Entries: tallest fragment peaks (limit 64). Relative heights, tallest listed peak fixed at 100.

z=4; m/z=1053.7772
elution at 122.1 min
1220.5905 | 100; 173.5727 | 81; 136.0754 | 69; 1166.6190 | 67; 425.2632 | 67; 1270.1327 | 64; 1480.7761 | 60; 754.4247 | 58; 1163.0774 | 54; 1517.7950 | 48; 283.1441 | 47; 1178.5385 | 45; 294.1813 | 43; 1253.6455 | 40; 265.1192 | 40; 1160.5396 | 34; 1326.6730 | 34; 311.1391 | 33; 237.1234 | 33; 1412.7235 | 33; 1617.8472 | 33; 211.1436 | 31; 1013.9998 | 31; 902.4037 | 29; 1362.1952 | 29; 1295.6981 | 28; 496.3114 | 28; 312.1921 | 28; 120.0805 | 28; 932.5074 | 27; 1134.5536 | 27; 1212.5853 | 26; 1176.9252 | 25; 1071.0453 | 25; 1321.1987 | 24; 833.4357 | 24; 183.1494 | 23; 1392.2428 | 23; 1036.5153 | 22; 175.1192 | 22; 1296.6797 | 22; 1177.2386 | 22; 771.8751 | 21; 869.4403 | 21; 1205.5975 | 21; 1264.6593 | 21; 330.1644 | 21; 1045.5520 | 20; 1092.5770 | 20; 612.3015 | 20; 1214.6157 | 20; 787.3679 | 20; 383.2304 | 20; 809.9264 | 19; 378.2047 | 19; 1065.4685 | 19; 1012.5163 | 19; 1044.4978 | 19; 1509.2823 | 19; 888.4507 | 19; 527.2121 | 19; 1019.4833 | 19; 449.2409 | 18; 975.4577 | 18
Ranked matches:
  YFTDLFDYLPLTALVDGQIFC[Methylthio]LHGGLSPSIDTLDHIR (0.99)
Mods: methylthio (MMTS) blocking on C21 | Calculated mass: 4211.0748 Da | Precursor mass error: +1.2 ppm | Intensity explained: 65% | Cleavages seen: 22 of 36 | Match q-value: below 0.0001 | Order not shown by the fragments: Y1-F2, T3-D4, L5-F6, P10-L11, Q18-I19, F20-L22, G24-L26, P28-I30, T32-D34, H35-I36
Peak assignments:
1220.5905 | 100 "y22++"; 173.5727 | 81 "none"; 136.0754 | 69 "imm Y"; 1166.6190 | 67 "y10"; 425.2632 | 67 "y3"; 1270.1327 | 64 "y23++"; 1480.7761 | 60 "y14"; 754.4247 | 58 "y6"; 1163.0774 | 54 "y21++"; 1517.7950 | 48 "y28++"; 283.1441 | 47 "a2"; 1178.5385 | 45 "b9"; 294.1813 | 43 "int(PLT-H2O)"; 1253.6455 | 40 "y11"; 265.1192 | 40 "none"; 1160.5396 | 34 "b9-H2O"; 1326.6730 | 34 "y24++"; 311.1391 | 33 "b2"; 237.1234 | 33 "none"; 1412.7235 | 33 "y26++"; 1617.8472 | 33 "y15"; 211.1436 | 31 "int(LP)"; 1013.9998 | 31 "y18++"; 902.4037 | 29 "b7"; 1362.1952 | 29 "y25++"; 1295.6981 | 28 "none"; 496.3114 | 28 "int(PLTAL)"; 312.1921 | 28 "int(PLT)"; 120.0805 | 28 "imm F"; 932.5074 | 27 "none"; 1134.5536 | 27 "y20++"; 1212.5853 | 26 "none"; 1176.9252 | 25 "none"; 1071.0453 | 25 "none"; 1321.1987 | 24 "none"; 833.4357 | 24 "none"; 183.1494 | 23 "int(LP-CO)"; 1392.2428 | 23 "none"; 1036.5153 | 22 "none"; 175.1192 | 22 "y1"; 1296.6797 | 22 "none"; 1177.2386 | 22 "none"; 771.8751 | 21 "none"; 869.4403 | 21 "y7"; 1205.5975 | 21 "none"; 1264.6593 | 21 "none"; 330.1644 | 21 "int(TDL)"; 1045.5520 | 20 "none"; 1092.5770 | 20 "none"; 612.3015 | 20 "none"; 1214.6157 | 20 "none"; 787.3679 | 20 "b6"; 383.2304 | 20 "int(PLTA)"; 809.9264 | 19 "none"; 378.2047 | 19 "none"; 1065.4685 | 19 "b8"; 1012.5163 | 19 "none"; 1044.4978 | 19 "none"; 1509.2823 | 19 "y28-NH3++"; 888.4507 | 19 "none"; 527.2121 | 19 "b4"; 1019.4833 | 19 "none"; 449.2409 | 18 "none"; 975.4577 | 18 "none"

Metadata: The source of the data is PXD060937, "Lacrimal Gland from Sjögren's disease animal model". The sample under study is from Mus musculus. The sample: material: lacrimal gland; strain: BALB/c; health: healthy control; time: 38 weeks of age; extract: urea lysate, S-Trap tryptic digest. The protease here was trypsin. MS/MS on Orbitrap Fusion ETD, fragmentation by HCD.